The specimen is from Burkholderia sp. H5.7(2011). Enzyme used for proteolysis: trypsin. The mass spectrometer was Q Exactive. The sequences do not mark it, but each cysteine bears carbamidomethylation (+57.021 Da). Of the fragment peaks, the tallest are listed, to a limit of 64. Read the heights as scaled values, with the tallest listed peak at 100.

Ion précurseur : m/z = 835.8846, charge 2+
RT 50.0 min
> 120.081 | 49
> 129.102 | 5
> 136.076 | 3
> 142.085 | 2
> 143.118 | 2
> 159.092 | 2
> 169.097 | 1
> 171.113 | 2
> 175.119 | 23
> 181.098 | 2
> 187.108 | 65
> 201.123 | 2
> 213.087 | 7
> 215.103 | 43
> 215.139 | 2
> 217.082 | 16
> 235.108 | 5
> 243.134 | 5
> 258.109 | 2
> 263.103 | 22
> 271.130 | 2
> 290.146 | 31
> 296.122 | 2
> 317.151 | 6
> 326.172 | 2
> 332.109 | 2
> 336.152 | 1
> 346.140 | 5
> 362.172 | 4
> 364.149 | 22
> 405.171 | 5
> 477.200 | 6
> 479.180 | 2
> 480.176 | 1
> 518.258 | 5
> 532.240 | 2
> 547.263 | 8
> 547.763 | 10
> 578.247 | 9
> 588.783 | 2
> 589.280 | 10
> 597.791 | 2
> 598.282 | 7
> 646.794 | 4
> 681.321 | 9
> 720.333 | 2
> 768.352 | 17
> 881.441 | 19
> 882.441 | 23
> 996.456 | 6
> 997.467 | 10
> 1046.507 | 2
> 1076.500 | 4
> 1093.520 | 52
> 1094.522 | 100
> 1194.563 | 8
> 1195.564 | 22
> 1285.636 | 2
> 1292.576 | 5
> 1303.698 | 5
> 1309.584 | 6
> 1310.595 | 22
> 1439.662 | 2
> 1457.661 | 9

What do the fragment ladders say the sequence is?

The precursor sits at m/z 835.8846 with charge 2+, so the neutral mass is 1669.755 Da.

y ions, from the C-terminus, starting at water plus a proton (19.018):
y1 175.119: +156.101 = R
y2 290.146: +115.027 = D
y3 405.171: +115.025 = D
y4 518.258: +113.087 = L/I
y5 681.321: +163.063 = Y
y6 768.352: +87.031 = S
y7 881.441: +113.089 = L/I
y8 996.456: +115.015 = D
y9 1093.520: +97.064 = P
y10 1194.563: +101.043 = T
y11 1309.584: +115.021 = D
Subtracting the last y ion from MH+: 361.18 = a gap (residues unknown)

b ions: N-terminus first, starting mass one proton (1.007):
b2 215.103: +214.096 = tentatively D + V, order unknown
b3 362.172: +147.069 = F
b4 477.200: +115.028 = D
b5 578.247: +101.047 = T

That gives {214.096}FDTPDLSYLDDR; these steps do not settle the rest. Leu and Ile weigh the same, so both are written L.

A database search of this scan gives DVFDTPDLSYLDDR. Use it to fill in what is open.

- DV: calculated 214.095, observed 214.096
The whole peptide comes to 1669.747 Da, against 1669.755 measured.

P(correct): 99%
Assigned peaks: 120.081 immonium F | 136.076 immonium Y | 175.119 y1 | 187.108 a2 | 201.123 internal-LS | 213.087 internal-PD | 215.103 b2 | 217.082 internal-DT | 235.108 internal-FD-CO | 263.103 internal-FD | 290.146 y2 | 326.172 internal-PDL | 346.140 internal-FDT-H2O | 362.172 b3 | 364.149 internal-FDT | 405.171 y3 | 477.200 b4 | 518.258 y4 | 547.263 y9++ | 547.763 y9++ 13C | 578.247 b5 | 588.783 y10-H2O++ | 589.280 y10-NH3++ | 597.791 y10++ | 646.794 y11-NH3++ | 681.321 y5 | 768.352 y6 | 881.441 y7 | 996.456 y8 | 1076.500 y9-NH3 | 1093.520 y9 | 1194.563 y10 | 1292.576 y11-NH3 | 1309.584 y11